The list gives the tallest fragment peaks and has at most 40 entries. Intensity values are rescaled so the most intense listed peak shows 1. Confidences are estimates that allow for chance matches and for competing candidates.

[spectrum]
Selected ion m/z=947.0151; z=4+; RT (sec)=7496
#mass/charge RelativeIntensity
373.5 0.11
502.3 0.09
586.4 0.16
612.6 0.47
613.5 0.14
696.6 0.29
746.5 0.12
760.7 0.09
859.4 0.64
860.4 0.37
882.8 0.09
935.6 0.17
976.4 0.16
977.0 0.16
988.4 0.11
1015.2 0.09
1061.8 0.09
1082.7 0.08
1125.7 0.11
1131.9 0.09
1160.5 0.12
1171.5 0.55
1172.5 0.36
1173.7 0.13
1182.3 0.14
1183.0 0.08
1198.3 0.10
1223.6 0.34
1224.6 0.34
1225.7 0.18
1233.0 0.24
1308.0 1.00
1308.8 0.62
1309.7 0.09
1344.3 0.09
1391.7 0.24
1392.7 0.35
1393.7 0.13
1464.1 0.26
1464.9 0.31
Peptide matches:
- [+229.1629]-ASNPFLPSGAPPTGPSVTNPFQPAPPATLTLNQLR, highly likely
Elemental formula: C169[13C]4H271N44[15N]O50
Calculated mass: 3784.0151 Da
Precursor mass error: +4.3 ppm
Bond coverage: 8 of 34
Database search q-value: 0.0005
Measured neutral mass: 3784.031 Da
Residues whose order the peaks leave open: A1-N3, P4-L6, P7-A10, P11-T13, P15-Q22, P23-A24, P25-T28, L29-R35
Annotated peaks: 502.3 (b3); 586.4 (b10++); 612.6 (y11++); 859.4 (b6); 860.4 (b6 isotope); 1082.7 (b9-H2O); 1131.9 (y21++); 1160.5 (y22++); 1171.5 (b10); 1172.5 (b10 isotope); 1223.6 (y11); 1308.0 (y25++); 1391.7 (y13); 1464.1 (y29++); 1464.9 (b28++)

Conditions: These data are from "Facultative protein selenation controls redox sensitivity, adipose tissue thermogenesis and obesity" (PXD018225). In terms of species, the sample is from Mus musculus. Protease used: trypsin. Instrument: LTQ Orbitrap Velos (fragmentation by CID). Fragment tolerance: 0.5 m/z.